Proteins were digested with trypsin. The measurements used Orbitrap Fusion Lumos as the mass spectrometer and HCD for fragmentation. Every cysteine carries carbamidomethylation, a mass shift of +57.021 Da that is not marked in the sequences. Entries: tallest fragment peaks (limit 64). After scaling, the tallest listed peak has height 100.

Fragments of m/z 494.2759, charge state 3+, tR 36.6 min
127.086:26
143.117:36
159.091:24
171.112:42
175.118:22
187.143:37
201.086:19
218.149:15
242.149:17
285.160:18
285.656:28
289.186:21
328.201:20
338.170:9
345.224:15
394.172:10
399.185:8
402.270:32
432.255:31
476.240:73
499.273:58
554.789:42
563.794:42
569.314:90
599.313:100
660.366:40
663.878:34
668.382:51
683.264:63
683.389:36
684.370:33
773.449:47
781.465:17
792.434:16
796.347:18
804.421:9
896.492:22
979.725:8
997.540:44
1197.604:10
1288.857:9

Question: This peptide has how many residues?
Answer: A total of 14 residues.

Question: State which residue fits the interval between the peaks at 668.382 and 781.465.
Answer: The match is leucine or isoleucine (L/I): gap 113.083, residue mass 113.084.

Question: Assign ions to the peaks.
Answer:
143.117: a2+
171.112: b2+
175.118: y1+
201.086: int. AE
242.149: int. GIA
285.160: y5++
328.201: y3-NH3+
345.224: y3+
432.255: y4+
499.273: y9++
554.789: y10-H2O++
563.794: y10++
569.314: y5+
599.313: y11++
668.382: y6+
684.370: y13++
781.465: y7+
896.492: y8+
997.540: y9+

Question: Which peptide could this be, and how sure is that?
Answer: LGIAETDLVHSGIR
How sure: 99%
Probably mixed in: CLKAPILSDSSCK [z=3] - y3+ 394.172, y6+ 683.264, b6+ 683.389, y7+ 796.347